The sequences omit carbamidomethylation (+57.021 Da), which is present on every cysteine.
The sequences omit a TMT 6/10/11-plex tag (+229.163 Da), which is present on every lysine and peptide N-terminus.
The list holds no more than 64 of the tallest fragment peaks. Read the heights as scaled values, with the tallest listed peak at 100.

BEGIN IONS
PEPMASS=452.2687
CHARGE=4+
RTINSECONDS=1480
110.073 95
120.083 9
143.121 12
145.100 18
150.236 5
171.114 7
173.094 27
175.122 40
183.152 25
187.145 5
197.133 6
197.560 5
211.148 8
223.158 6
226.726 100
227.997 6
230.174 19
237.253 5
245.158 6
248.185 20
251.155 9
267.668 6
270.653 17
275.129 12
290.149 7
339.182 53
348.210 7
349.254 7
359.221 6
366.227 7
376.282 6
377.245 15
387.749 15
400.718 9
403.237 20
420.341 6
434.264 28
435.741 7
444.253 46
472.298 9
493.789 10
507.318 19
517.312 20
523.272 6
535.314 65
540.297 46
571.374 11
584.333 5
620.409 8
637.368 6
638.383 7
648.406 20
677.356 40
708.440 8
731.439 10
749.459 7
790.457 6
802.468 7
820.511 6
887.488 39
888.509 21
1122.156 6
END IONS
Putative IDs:
1. FGTLTAVPIHHLDR (confident, 99%)
Formula: C80[13C]4H133N22[15N]O21
Matched intensity: 74%
Cleavages seen: 13 of 13
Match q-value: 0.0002
Assigned peaks:
H immonium: 110.073
b3: 535.314
y5(2+): 339.182
y4: 540.297
y7(2+): 444.253
y5: 677.356
y1: 175.122
y7: 887.488
b2: 434.264
internal TA: 173.094
internal PI-CO: 183.152
b3-H2O: 517.312
b4: 648.406
y3: 403.237
a3: 507.318
cleaved tag: 230.174
internal TA-CO: 145.100
y4(2+): 270.653
b1: 377.245
internal AV-CO: 143.121
internal HH: 275.129
b5-H2O: 731.439
y8(2+): 493.789
F immonium: 120.083
internal IH: 251.155
a4: 620.409
internal PI: 211.148
a1: 349.254
b6-H2O: 802.468
internal PIH: 348.210
internal AV: 171.114
b5: 749.459
y2: 290.149
y7-NH3(2+): 435.741
y6: 790.457
internal VP: 197.133
y4-NH3: 523.272
internal IH-CO: 223.158

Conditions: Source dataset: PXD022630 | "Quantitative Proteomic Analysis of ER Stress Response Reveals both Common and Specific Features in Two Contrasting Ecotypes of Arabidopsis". Sample source (organism): Arabidopsis thaliana. Proteins were proteolysed with trypsin. The measurements used Q Exactive as the mass spectrometer and HCD for fragmentation.